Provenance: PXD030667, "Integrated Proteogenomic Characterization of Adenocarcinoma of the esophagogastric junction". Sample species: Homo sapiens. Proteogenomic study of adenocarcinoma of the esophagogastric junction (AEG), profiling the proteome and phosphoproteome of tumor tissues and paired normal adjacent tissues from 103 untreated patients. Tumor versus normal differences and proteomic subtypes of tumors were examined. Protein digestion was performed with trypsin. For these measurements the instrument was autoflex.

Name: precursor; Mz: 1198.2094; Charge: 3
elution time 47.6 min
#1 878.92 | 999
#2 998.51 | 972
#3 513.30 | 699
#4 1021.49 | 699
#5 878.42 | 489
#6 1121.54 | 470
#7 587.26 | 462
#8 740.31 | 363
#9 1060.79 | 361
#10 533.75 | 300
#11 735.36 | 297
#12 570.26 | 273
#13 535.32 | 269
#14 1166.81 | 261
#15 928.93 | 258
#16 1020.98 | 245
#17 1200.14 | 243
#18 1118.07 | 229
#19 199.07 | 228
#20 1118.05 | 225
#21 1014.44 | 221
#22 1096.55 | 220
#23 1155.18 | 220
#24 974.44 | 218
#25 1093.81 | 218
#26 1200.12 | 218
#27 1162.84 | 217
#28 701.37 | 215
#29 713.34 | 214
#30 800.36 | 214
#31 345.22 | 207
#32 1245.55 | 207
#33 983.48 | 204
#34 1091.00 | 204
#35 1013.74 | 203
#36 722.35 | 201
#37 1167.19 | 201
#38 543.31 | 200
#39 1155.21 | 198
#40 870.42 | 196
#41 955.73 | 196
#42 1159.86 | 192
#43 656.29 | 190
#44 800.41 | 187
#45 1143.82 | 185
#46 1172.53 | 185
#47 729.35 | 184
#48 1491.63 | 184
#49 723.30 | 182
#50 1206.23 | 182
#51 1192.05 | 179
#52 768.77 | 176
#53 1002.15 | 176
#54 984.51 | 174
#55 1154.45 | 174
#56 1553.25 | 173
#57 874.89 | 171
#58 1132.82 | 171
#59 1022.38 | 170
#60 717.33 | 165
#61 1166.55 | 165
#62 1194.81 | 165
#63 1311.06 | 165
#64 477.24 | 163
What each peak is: y3 +TPK = 345.22, y5 +PA = 513.30, y8 +TGE = 800.41, y10 +PT = 998.51, y14++ = 722.35, y17++ +PQS = 878.42, y18++ +T = 928.93, y20++ +PS = 1020.98, b5 = 587.26, y14-H2O++ = 713.34, b2-NH3 = 199.07, b6-H3PO4 = 656.29, int PPLLN = 535.32, y17++ isotope = 878.92
What it could be: {"SQEELS(ph)PS(ph)PPLLNPSTPQSTESQPTTGEPATPK": "70%", "S(ph)QEELSPS(ph)PPLLNPSTPQSTESQPTTGEPATPK": "5%", "none of these": "25%"}
These differ only in where the modification sits.
Neutral mass: 3591.606 Da